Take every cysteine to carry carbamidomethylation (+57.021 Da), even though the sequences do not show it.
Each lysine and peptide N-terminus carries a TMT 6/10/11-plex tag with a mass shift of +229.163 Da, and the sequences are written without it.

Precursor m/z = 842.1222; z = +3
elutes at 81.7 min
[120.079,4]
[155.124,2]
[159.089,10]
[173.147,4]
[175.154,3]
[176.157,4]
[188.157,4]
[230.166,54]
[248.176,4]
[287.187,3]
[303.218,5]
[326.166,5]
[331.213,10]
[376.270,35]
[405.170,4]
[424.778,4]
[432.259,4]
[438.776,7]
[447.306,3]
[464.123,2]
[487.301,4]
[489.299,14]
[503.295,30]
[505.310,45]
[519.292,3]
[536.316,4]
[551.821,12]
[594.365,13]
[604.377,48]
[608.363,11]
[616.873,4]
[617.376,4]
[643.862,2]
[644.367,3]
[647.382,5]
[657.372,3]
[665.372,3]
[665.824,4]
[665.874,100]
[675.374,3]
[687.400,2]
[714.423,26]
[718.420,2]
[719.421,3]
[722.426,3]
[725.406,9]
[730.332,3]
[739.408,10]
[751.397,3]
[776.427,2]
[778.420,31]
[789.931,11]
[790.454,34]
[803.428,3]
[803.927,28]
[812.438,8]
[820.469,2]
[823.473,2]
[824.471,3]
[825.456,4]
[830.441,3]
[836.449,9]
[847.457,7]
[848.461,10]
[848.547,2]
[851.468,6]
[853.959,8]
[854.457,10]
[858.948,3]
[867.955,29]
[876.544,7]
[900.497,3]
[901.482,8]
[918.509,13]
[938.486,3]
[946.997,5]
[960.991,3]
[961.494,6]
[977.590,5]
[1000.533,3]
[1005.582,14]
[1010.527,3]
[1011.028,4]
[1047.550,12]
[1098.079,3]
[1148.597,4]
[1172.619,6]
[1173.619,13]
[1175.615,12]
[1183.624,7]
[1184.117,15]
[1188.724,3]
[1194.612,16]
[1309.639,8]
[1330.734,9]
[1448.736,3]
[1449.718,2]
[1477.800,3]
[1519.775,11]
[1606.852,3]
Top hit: TTSKEPLDFEQWVEK, probability 99%
PTMs: only the fixed ones | Molecular formula: C107[13C]12H185N22[15N]3O34 | Explained intensity: 66% | From protein: Intraflagellar transport protein 25 homolog (Ift25, Q9D6H2) | Position in protein: 77-91 | Neutral mass: 2523.345 Da | Order taken from the database: none
Annotated peaks: 376.270 -> y1, 505.310 -> y2, 604.377 -> y3, 790.454 -> y4, 918.509 -> y5, 1047.550 -> y6, 1194.612 -> y7, 1309.639 -> y8, 1519.775 -> y10, 331.213 -> b1, 432.259 -> b2, 519.292 -> b3, 876.544 -> b4, 438.776 -> b4^2, 1005.582 -> b5, 503.295 -> b5^2, 551.821 -> b6^2, 608.363 -> b7^2, 1330.734 -> b8, 665.874 -> b8^2, 1477.800 -> b9, 739.408 -> b9^2, 1606.852 -> b10, 803.927 -> b10^2, 867.955 -> b11^2, 960.991 -> b12^2, 1010.527 -> b13^2, 487.301 -> y2-H2O, 900.497 -> y5-H2O, 901.482 -> y5-NH3, 858.948 -> b11-H2O^2, 303.218 -> a1, 848.547 -> a4, 977.590 -> a5, 836.449 -> precursor-NH3^3, 326.166 -> PLD internal, 405.170 -> FEQ internal, 675.374 -> TSKE internal, 730.332 -> PLDFEQ internal, 120.079 -> imm F, 159.089 -> imm W, 230.166 -> whole tag, 961.494 -> b12^2 isotope, 1011.028 -> b13^2 isotope

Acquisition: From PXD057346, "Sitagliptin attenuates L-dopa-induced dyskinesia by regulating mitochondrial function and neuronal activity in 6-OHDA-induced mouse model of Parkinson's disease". Sample: Mus musculus. Recorded for this sample: run type: fraction series; material: striatum; mixed conditions: vehicle + L-dopa and sitagliptin + L-dopa; fraction: fraction 01. Digested with trypsin. Fragment spectra were generated by HCD and measured on Orbitrap Exploris 240.